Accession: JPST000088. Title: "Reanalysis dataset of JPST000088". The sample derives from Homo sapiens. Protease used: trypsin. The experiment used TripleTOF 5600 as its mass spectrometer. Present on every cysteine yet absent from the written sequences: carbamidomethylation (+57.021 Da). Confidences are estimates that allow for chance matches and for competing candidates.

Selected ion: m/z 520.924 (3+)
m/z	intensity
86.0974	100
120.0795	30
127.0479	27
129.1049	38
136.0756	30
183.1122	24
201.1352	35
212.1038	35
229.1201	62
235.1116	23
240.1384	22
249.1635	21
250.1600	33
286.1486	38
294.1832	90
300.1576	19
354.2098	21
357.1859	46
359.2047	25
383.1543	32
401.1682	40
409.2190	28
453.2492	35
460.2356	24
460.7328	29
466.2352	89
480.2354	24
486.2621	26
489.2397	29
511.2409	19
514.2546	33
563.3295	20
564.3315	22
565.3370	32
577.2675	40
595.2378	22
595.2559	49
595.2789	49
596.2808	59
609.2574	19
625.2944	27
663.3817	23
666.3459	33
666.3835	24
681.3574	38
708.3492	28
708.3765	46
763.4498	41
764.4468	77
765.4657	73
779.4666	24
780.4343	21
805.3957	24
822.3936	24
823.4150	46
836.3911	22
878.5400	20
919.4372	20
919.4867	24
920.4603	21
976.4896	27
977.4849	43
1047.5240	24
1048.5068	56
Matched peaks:
y2 294.1832
y3 409.2190
y4 466.2352
y5 595.2789
y6 708.3492
y7 822.3936
y8 919.4372
y8²⁺ 460.2356
y9 976.4896
y10 1047.5240
b4 401.1682
b5 514.2546
y1-H2O 129.1049
y5-H2O 577.2675
y9-NH3²⁺ 480.2354
b4-H2O 383.1543
b9-NH3 836.3911
a5 486.2621
internal DIA 300.1576
imm L/I 86.0974
imm F 120.0795
Likeliest peptide: GDLDIAGPNLEGDFK
Certainty: 99%
Other contenders: nothing close
Modified residues: none; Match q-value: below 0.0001; From protein: Neuroblast differentiation-associated protein AHNAK (AHNAK, Q09666); Location: 3431-3445; Organism: Homo sapiens